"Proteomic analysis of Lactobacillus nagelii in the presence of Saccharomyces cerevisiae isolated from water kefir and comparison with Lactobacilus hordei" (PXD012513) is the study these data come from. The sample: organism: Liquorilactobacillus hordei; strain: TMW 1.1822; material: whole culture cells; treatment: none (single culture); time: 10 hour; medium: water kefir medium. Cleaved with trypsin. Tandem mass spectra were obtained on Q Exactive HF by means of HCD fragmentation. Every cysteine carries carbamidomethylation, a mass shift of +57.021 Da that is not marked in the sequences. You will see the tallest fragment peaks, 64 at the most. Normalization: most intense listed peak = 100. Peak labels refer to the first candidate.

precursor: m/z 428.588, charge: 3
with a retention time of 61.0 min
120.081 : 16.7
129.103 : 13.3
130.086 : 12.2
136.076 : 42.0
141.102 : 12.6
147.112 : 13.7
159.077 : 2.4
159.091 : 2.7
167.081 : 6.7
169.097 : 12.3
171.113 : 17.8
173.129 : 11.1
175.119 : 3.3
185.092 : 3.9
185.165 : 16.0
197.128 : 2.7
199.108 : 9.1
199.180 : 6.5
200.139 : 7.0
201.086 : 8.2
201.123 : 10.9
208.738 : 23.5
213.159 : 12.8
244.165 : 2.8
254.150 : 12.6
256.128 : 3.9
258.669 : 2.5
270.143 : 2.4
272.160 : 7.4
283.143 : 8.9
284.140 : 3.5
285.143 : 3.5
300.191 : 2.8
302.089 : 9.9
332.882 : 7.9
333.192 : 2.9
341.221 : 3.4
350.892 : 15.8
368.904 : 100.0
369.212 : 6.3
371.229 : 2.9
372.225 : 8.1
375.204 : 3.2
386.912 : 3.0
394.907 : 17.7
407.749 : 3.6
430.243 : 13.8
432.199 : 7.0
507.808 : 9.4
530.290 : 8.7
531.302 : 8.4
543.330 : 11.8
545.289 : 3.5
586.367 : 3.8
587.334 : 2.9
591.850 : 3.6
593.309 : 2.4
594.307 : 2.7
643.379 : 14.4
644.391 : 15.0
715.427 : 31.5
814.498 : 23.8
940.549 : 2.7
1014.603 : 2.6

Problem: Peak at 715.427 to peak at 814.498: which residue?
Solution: The gap is 99.071, which matches valine (V), residue mass 99.068.

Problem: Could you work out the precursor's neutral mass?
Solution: The calculation (m/z − 1.00728) × 3 returns 1282.742 Da.

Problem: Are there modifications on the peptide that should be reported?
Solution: Negative.

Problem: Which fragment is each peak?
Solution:
- y_1-H2O+, 129.10
- y_1-NH3+, 130.09
- y_1+, 147.11
- a_2+, 171.11
- b_2+, 199.11
- int(ASI-H2O), 254.15
- int(PAS), 256.13
- b_3+, 270.14
- int(ASI), 272.16
- int(SIV), 300.19
- int(PASI), 369.21
- int(ASIV), 371.23
- y_3+, 375.20
- y_11+++, 394.91
- y_7++, 407.75
- y_9++, 507.81
- y_4+, 531.30
- y_10++, 543.33
- y_11++, 591.85
- y_5+, 644.39
- y_6+, 715.43
- y_7+, 814.50
- y_9+, 1014.60

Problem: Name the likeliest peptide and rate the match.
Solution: TPASIVAIRPMK
Estimated confidence: 99%
Not ruled out: -